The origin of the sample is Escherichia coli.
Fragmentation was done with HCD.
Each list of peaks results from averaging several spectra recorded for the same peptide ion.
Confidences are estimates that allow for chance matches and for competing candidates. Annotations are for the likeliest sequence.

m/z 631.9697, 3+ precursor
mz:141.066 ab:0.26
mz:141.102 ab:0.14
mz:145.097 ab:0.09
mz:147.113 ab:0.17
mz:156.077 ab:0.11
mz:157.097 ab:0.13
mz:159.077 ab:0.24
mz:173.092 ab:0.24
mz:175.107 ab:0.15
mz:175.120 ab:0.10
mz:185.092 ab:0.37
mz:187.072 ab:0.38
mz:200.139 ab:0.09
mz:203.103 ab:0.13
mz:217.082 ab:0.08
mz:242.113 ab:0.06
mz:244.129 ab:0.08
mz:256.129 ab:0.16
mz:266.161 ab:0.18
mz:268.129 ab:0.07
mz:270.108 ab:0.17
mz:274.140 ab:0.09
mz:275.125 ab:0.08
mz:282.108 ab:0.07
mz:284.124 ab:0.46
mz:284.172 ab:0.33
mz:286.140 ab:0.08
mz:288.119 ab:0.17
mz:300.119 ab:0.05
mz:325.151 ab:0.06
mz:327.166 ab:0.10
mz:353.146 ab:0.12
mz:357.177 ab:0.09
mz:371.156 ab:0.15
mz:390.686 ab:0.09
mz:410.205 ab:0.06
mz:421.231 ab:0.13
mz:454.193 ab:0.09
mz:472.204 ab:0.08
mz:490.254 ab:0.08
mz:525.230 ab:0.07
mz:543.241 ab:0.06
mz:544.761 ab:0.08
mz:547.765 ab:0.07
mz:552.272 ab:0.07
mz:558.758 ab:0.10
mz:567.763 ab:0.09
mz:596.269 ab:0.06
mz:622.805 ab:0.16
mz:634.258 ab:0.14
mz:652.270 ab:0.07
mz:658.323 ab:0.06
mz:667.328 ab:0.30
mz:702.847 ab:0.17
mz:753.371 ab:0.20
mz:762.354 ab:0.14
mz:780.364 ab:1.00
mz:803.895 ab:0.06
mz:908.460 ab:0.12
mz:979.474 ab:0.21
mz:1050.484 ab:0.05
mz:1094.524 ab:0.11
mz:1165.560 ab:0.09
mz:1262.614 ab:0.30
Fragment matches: 780.364 y6, 284.124 internal PAD, 187.072 b2, 185.092 internal TT-18, 284.172 y2, 667.328 y12^2, 1262.614 y11, 159.077 a2, 173.092 internal TA, 753.371 y14^2, 266.161 y2-18, 702.847 y13^2, 288.119 b3, 270.108 b3-18, 147.113 y1, 622.805 y11-18^2, 256.129 internal TTA-18, 371.156 b4-18, 175.107 internal TT-28, 634.258 internal PMMHH, 203.103 internal TT, 421.231 y3, 908.460 y7, 1094.524 y9, 200.139 internal AK, 145.097 internal TA-28, 1165.560 y10, 390.686 y6^2, 274.140 internal TTA, 244.129 internal TAA, 217.082 internal DT, 472.204 b5-18, 275.125 internal HH, 490.254 y8^2, 552.272 y4, 547.765 y9^2, 268.129 y4-17^2, 803.895 y15^2, 658.323 y12-18^2, 543.241 b6-18
Hits:
* ADTTTAAPADAKPMMHHK - 0.99
Modified residues: none
Formula: C79H128N24O26S2
Calculated mass: 1892.8873 Da
Explained intensity: 75%
From protein: Periplasmic chaperone Spy (spy, P77754)
Position in protein: 24-41
Organism: Escherichia coli